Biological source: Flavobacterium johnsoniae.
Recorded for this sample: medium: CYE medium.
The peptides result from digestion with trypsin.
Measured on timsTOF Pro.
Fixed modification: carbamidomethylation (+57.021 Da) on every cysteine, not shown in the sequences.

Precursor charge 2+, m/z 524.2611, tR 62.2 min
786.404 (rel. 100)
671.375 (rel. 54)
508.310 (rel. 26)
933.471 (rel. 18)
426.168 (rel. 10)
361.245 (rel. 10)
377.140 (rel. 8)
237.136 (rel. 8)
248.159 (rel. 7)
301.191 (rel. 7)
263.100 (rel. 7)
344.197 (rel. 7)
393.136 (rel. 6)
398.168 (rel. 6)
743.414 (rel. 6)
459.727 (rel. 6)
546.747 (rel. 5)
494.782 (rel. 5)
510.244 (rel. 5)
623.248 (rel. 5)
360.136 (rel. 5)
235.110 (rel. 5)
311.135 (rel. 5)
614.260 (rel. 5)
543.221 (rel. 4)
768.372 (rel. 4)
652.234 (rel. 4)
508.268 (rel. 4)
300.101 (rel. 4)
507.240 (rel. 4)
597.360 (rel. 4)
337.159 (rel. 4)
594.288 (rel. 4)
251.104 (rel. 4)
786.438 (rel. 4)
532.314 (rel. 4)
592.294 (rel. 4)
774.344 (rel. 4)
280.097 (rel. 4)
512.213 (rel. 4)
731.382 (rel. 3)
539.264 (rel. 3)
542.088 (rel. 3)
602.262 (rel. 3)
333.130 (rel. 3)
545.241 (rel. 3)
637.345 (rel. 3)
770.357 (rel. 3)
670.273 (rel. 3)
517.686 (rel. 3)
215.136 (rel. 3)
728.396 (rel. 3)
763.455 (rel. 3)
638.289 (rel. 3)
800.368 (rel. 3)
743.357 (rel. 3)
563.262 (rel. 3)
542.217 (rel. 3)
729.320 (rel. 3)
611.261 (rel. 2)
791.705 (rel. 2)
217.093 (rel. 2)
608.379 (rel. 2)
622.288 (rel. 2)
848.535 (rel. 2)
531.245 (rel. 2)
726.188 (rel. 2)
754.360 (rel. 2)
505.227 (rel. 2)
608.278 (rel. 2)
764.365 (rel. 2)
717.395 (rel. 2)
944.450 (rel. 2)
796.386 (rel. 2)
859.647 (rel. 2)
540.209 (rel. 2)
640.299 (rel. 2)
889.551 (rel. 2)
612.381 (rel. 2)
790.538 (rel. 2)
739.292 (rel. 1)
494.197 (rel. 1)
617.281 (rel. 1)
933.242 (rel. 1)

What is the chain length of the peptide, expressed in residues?
The peptide has 9 residues.

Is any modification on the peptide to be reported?
No modifications to list.

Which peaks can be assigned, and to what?
248.159 [y2], 361.245 [y3], 508.310 [y4], 671.375 [y5], 786.404 [y6], 933.471 [y7], 377.140 [b4], 540.209 [b5], 800.368 [b7], 512.213 [a5], 426.168 [internal-FDY]

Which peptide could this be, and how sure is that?
GGFDYFITK
Estimated probability: 0.99